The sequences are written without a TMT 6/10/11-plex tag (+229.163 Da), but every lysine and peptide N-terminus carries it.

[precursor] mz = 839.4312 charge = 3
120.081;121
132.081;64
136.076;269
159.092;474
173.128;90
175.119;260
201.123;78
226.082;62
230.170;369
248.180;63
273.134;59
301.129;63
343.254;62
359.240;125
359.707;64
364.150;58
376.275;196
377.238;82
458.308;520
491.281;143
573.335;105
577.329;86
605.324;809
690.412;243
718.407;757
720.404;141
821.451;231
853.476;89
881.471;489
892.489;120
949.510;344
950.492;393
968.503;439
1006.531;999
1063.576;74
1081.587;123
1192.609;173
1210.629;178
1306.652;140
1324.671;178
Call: FNNLYSLENWGGATFDVALR
Posterior probability: 99%
Could also be: none
PTMs: only the fixed ones | Theoretical neutral mass: 2515.2699 Da | Error: +0.8 ppm | Matched intensity: 95% | Bond coverage: 18 of 19 | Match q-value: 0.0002 | Source protein: Pyruvate carboxylase (Pcb, Q0E9E2) | Organism: Drosophila melanogaster
Marked peaks:
- immonium F, 120.081
- immonium Y, 136.076
- immonium W, 159.092
- internal SL-CO, 173.128
- y1, 175.119
- internal SL, 201.123
- whole tag, 230.170
- internal NW-CO, 273.134
- internal NW, 301.129
- y3, 359.240
- internal TFD, 364.150
- b1, 377.238
- y4, 458.308
- b2, 491.281
- y5, 573.335
- a3, 577.329
- b3, 605.324
- a4, 690.412
- b4, 718.407
- y6, 720.404
- y7, 821.451
- a5, 853.476
- b5, 881.471
- y8, 892.489
- y9, 949.510
- b6-H2O, 950.492
- b6, 968.503
- y10, 1006.531
- b7-H2O, 1063.576
- b7, 1081.587
- y11, 1192.609
- b8, 1210.629
- y12, 1306.652
- b9, 1324.671

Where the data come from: The sample comes from Drosophila melanogaster. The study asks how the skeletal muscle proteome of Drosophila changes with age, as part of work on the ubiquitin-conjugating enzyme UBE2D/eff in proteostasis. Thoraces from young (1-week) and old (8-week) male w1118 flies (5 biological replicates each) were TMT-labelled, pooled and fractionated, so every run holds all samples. The sample: run type: fraction series; strain: w1118; material: thorax (skeletal muscle), male; mixed conditions: age 1 week and 8 weeks; fraction: 13. Enzymatic digestion was performed using trypsin. Acquired on Orbitrap Fusion with HCD.